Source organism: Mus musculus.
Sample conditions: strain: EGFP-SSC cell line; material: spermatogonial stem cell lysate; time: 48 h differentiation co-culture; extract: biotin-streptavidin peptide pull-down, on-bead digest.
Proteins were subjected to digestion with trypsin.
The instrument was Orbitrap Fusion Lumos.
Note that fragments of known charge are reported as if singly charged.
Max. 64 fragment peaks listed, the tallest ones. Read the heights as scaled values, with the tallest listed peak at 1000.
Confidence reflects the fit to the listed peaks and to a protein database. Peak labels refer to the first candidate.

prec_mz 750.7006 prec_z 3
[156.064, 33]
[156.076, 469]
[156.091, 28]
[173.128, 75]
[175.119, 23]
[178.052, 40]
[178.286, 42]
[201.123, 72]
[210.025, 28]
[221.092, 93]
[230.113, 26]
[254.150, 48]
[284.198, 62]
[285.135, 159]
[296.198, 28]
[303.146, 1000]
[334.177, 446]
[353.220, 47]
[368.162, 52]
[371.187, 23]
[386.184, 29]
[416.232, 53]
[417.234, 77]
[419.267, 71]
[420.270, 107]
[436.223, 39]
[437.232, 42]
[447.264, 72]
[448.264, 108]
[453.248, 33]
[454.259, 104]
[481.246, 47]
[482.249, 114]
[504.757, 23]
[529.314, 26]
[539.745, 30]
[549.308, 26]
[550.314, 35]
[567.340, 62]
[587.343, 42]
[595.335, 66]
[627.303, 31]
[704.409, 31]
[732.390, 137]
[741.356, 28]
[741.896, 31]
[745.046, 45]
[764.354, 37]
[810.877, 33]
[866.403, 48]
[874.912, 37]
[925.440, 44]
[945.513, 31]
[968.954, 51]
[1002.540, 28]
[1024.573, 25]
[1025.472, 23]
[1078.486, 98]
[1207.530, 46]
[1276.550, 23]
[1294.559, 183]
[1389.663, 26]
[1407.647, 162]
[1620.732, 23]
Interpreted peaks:
* 627.30 = y(5)
* 764.35 = y(6)
* 1078.49 = y(9)
* 539.75 = y(9)(2+)
* 1207.53 = y(10)
* 1294.56 = y(11)
* 1407.65 = y(12)
* 1620.73 = y(14)
* 810.88 = y(14)(2+)
* 874.91 = y(15)(2+)
* 925.44 = y(16)(2+)
* 968.95 = y(17)(2+)
* 201.12 = b(2)
* 1276.55 = y(11)-18
* 866.40 = y(15)-17(2+)
* 296.20 = b(3)-18
* 173.13 = a(2)
Suggested sequence: LSLSTQNVLSEGQEHSYTEK 0.99
Modifications: none
Elemental formula: C95H152N26O37
Theoretical neutral mass: 2249.0812 Da
Precursor mass error: -0.5 ppm
Explained intensity: 20%
Backbone bonds with an ion: 11 of 19
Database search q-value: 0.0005
Source protein: NACHT, LRR and PYD domains-containing protein 4C (Nlrp4c, Q3TKR3)
Taxon: Mus musculus
Precursor neutral mass: 2249.080 Da
Order not fixed by the main ion series: L1-S2, N7-V8, G12-E14, S16-K20